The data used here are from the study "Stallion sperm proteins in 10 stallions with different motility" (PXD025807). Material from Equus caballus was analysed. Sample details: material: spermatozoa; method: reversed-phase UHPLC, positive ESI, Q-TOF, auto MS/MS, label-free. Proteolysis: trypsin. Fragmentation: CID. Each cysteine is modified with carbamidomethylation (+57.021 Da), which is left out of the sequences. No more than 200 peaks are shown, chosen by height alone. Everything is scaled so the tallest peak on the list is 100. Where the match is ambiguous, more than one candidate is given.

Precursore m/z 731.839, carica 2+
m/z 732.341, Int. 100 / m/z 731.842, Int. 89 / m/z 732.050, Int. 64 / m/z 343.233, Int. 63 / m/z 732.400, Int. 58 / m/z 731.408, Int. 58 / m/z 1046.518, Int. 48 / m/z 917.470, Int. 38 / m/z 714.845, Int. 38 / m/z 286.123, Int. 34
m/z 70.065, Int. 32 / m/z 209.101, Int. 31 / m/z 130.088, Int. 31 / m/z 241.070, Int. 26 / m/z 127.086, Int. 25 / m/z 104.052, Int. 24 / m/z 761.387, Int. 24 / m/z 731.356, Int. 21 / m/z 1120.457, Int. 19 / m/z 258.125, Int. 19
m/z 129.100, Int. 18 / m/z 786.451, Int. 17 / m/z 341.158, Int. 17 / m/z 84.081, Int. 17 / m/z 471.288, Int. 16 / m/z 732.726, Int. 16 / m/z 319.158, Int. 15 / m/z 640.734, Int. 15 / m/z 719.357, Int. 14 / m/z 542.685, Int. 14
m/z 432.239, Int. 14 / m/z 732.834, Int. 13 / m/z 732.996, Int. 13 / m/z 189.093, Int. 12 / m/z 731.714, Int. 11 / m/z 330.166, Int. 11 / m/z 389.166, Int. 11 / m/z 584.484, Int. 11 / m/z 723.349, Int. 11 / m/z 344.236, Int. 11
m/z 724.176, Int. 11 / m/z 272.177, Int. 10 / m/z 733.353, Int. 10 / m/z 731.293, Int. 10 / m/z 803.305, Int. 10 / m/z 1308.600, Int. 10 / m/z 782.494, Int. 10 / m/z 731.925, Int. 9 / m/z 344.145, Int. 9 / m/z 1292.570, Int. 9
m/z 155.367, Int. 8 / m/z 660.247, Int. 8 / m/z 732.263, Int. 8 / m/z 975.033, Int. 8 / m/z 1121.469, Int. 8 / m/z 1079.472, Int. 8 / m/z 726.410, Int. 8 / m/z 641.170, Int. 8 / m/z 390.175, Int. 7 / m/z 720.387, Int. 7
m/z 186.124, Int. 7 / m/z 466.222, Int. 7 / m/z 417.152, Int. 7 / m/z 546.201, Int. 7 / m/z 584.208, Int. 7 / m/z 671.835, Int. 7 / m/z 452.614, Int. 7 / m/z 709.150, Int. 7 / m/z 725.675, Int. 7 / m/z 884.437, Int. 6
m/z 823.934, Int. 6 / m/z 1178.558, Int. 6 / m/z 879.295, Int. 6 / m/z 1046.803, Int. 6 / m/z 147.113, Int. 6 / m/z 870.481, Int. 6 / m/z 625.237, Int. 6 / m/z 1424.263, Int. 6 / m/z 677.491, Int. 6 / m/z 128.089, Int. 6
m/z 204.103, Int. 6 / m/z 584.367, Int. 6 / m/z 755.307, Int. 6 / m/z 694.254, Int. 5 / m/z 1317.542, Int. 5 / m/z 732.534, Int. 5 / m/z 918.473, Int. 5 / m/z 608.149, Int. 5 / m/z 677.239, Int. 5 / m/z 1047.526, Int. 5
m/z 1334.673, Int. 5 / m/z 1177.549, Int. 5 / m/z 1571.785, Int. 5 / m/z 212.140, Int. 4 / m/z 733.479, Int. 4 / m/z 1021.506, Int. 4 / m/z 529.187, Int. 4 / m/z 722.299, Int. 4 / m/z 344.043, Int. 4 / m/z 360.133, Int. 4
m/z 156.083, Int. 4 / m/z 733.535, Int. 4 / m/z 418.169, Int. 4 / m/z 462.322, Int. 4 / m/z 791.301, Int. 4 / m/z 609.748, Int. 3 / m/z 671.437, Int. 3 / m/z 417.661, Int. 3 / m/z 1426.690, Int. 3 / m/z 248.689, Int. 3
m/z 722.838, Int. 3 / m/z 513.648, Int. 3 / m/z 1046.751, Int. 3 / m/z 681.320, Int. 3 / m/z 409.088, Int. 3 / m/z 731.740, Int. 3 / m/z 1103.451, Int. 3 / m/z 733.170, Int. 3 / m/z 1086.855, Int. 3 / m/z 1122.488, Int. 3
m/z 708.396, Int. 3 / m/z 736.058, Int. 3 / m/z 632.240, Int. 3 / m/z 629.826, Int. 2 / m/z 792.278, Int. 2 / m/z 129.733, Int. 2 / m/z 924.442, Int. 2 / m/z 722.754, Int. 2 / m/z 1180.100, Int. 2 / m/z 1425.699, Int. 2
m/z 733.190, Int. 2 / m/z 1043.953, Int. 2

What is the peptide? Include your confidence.
GPMMEMN[Deamidated]SIQPVK
Conf.: probable, 95%

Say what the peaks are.
70.065 is immonium P, 84.081 is immonium K-NH3, 104.052 is immonium M, 127.086 is a2, 128.089 is a2 13C, 129.100 is y1-H2O, 130.088 is y1-NH3, 147.113 is y1, 258.125 is a3, 286.123 is b3, 343.233 is y3, 344.236 is y3 13C, 471.288 is y4, 546.201 is b5, 584.367 is y5, 677.239 is b6, 722.838 is precursor-H2O^2+, 731.842 is precursor^2+, 786.451 is y7, 792.278 is b7, 879.295 is b8, 917.470 is y8, 918.473 is y8 13C, 1046.518 is y9, 1047.526 is y9 13C, 1120.457 is b10, 1121.469 is b10 13C, 1177.549 is y10, 1178.558 is y10 13C, 1308.600 is y11